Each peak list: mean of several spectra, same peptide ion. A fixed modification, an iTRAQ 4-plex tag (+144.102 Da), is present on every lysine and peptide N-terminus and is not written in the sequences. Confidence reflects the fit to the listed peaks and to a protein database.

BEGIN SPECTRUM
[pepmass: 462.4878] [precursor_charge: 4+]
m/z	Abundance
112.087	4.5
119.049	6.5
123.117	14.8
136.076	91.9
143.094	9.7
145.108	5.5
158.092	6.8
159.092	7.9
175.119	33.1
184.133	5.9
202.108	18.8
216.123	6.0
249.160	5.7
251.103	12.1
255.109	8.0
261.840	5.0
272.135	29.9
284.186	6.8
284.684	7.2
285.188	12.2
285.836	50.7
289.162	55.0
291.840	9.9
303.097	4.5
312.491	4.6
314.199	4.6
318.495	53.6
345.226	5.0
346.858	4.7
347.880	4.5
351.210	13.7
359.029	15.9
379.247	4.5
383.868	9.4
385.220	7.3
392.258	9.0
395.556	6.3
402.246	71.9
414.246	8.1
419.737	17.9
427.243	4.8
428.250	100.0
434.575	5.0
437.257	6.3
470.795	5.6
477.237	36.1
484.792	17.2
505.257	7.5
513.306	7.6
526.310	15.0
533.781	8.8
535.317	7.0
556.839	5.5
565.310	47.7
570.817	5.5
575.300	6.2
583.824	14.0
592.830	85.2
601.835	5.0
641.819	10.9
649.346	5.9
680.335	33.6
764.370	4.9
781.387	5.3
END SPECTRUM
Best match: RLS[Phospho]RTDLTDYLNR (fair, 75%) or RLSRT[Phospho]DLTDYLNR (speculative, 20%)
The fragments leave the site open.
Protein match: Cytochrome b-c1 complex subunit 1, mitochondrial (Uqcrc1, Q9CZ13)
Residues: 210-222
Taxon: Mus musculus
Fragment matches for the first candidate: 112.087 [imm(R-NH3)] | 136.076 [imm(Y)] | 145.108 [intact tag] | 158.092 [y1-NH3] | 175.119 [y1] | 272.135 [y2-NH3] | 289.162 [y2] | 318.495 [b6^3+] | 385.220 [y3-NH3] | 402.246 [y3] | 428.250 [b6-H3PO4^2+] | 477.237 [b6^2+] | 484.792 [b7-H3PO4^2+] | 505.257 [y8^2+] | 533.781 [b7^2+] | 535.317 [b8-H3PO4^2+] | 565.310 [y4] | 575.300 [b8-H2O^2+] | 592.830 [b9-H3PO4^2+] | 641.819 [b9^2+] | 680.335 [y5] | 781.387 [y6]

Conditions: This one is from Mus musculus. MS2 fragmentation method: HCD.